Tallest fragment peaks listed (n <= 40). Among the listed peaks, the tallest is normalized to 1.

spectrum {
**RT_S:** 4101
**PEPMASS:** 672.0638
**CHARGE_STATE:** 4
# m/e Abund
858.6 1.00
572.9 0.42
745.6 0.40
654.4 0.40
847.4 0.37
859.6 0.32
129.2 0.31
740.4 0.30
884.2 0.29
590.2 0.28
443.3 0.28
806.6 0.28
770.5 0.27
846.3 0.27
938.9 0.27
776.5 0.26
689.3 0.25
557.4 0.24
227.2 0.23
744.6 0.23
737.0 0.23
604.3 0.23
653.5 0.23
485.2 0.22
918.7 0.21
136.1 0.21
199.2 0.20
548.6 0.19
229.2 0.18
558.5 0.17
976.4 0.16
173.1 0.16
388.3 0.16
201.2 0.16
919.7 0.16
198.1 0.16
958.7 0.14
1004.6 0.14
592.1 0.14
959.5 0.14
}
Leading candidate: QEMAFYSLPEFEEWKSSTPNHK, 90%
Modified residues: none
Theoretical neutral mass: 2684.2217 Da
Explained intensity: 30%
Bonds covered: 2 of 21
From protein: DNA topoisomerase 2-alpha (TOP2A, P11388)
Location: 585-606
Identified fragments: {"y_12²⁺": 745.6, "y_14²⁺": 858.6, "y_14³⁺": 572.9, "y_1-H2O": 129.2, "b_5-NH3": 590.2, "y_7 or b_6": 770.5, "y_16²⁺ or b_15²⁺": 958.7, "immonium Y": 136.1}

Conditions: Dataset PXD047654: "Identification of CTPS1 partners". The analysed material came from Homo sapiens. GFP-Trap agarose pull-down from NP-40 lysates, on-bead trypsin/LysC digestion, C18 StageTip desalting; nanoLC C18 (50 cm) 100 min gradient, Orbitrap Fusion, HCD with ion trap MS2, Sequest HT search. Conditions of this sample: strain: HEK293T; material: cells; extract: GFP-Trap immunoprecipitate, on-bead tryptic digest. Protease: trypsin. The peptide ions were fragmented by HCD; the mass spectrometer was Orbitrap Fusion. Fragment masses are of low resolution, good to about 0.5 m/z.